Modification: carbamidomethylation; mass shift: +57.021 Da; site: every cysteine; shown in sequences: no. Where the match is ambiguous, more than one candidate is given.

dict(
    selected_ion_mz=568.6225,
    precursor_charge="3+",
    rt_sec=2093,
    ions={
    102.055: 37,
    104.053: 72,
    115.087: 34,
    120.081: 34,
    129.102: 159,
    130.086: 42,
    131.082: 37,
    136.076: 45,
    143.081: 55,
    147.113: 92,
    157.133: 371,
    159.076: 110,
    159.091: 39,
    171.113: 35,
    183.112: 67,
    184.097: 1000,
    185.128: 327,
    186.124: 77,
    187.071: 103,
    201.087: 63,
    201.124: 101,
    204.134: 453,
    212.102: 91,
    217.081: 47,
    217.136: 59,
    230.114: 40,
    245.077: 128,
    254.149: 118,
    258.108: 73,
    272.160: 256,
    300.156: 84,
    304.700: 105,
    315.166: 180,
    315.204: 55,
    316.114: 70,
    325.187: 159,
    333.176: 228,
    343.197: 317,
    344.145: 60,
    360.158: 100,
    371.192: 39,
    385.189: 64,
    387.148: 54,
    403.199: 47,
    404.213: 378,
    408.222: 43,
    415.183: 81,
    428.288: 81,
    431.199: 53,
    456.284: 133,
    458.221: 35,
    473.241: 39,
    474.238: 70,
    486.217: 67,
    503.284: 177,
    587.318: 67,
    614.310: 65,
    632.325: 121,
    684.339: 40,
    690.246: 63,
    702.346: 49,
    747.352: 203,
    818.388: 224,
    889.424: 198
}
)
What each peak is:
  147.113 y_1 +K
  204.134 y_2 +G
  333.176 y_3 +E
  404.213 y_4 +A
  503.284 y_5 +V
  632.325 y_6 +E
  747.352 y_7 +D
  818.388 y_8 +A
  889.424 y_9 +A
  185.128 b_2 +IA
  272.160 b_3 +S
  343.197 b_4 +A
  456.284 b_5 +I
  587.318 b_6 +M
  408.222 b_7++ +K(+100.02)
  129.102 y_1-H2O
  130.086 y_1-NH3
  186.124 y_2-H2O
  315.166 y_3-H2O
  614.310 y_6-H2O
  254.149 b_3-H2O
  325.187 b_4-H2O
  157.133 a_2
  315.204 a_4
  428.288 a_5
  115.087 int. AA-CO
  131.082 int. AS-CO
  143.081 int. AA
  159.076 int. AS
  171.113 int. VA
  187.071 int. AD
  201.087 int. AE
  212.102 int. ASA-H2O
  217.081 int. DE-CO
  230.114 int. ASA
  245.077 int. DE
  258.108 int. AAD
  300.156 int. K(+100.02)A
  316.114 int. ADE
  344.145 int. DEV
  360.158 int. MK(+100.02)
  371.192 int. K(+100.02)AA
  387.148 int. AADE
  403.199 int. SAIM
  415.183 int. ADEV
  431.199 int. MK(+100.02)A
  473.241 int. IMK(+100.02)
  486.217 int. K(+100.02)AAD
  102.055 imm E
  104.053 imm M
Potential peptides: {"IASAIMK(+100.02)AADEVAEGK": 0.99}
Modified residues: succinylation on K7
Chemical formula: C72H122N18O27S
Calculated mass: 1702.8448 Da
Protein match: Fumarate hydratase, mitochondrial (Fh, P97807)
Residues: 113-128
Protein's organism: Mus musculus
Precursor neutral mass: 1702.846 Da
Residues the ladder does not order: I1-A2

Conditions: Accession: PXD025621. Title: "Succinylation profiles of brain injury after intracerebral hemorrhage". Derived from Mus musculus. Cleaved with trypsin. Fragmentation was carried out by HCD, with Q Exactive HF as the instrument.